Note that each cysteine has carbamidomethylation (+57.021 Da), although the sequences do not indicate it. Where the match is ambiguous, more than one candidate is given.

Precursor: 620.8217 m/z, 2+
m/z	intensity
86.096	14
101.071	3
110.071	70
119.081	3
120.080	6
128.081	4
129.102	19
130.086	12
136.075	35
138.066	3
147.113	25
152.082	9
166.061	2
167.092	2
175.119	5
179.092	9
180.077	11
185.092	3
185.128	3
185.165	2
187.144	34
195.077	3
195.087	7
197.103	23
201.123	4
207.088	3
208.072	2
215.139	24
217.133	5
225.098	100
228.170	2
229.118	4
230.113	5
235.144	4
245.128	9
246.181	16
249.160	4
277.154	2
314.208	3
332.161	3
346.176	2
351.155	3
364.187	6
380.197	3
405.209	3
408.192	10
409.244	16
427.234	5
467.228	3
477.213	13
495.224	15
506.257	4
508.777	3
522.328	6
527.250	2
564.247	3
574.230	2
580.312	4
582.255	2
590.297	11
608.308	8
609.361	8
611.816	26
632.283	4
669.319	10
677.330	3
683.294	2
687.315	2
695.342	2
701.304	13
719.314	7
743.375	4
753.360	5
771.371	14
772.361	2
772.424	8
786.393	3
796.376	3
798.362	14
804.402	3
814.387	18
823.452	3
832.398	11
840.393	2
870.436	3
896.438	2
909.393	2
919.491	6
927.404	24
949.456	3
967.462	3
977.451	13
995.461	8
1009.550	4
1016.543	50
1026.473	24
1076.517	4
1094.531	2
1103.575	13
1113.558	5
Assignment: HSPFYSIYVK
Probability: 0.99
Formula: C61H85N13O15
Calculated mass: 1239.6288 Da
Precursor mass error: +0.0 ppm
Intensity explained: 67%
Cleavages seen: 9 of 9
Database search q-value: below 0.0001
From protein: Uncharacterized protein (CUB97_09355, A0A2M8MBF3)
Location: 369-378
Species: Prevotella intermedia
Order not shown by the fragments: none
What each peak is:
147.113	y1
246.181	y2
409.244	y3
522.328	y4
609.361	y5
772.424	y6
919.491	y7
1016.543	y8
508.777	y8(2+)
1103.575	y9
225.098	b2
632.283	b5
719.314	b6
832.398	b7
995.461	b8
1094.531	b9
129.102	y1-H2O
130.086	y1-NH3
228.170	y2-H2O
207.088	b2-H2O
701.304	b6-H2O
351.155	b6-H2O(2+)
814.387	b7-H2O
977.451	b8-H2O
1076.517	b9-H2O
197.103	a2
804.402	a7
967.462	a8
611.816	p-H2O(2+)
185.092	SP internal
201.123	SI internal
217.133	PF-CO internal
245.128	PF internal
249.160	IY-CO internal
277.154	IY internal
332.161	SPF internal
346.176	YSI-H2O internal
364.187	YSI internal
408.192	PFY internal
495.224	SPFY internal
527.250	YSIY internal
608.308	PFYSI internal
771.371	PFYSIY internal
86.096	L/I immonium
110.071	H immonium
120.080	F immonium
136.075	Y immonium

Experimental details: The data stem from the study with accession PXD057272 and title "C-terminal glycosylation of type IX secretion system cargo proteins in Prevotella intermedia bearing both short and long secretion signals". Species: Prevotella intermedia ATCC 25611 = DSM 20706. Sample details: strain: ATCC 25611; medium: brain-heart infusion and tryptic soy broth with hemin, vitamin K and cysteine; time: 24 h growth. Protein cleavage by trypsin. The spectra were recorded on Orbitrap Fusion Lumos.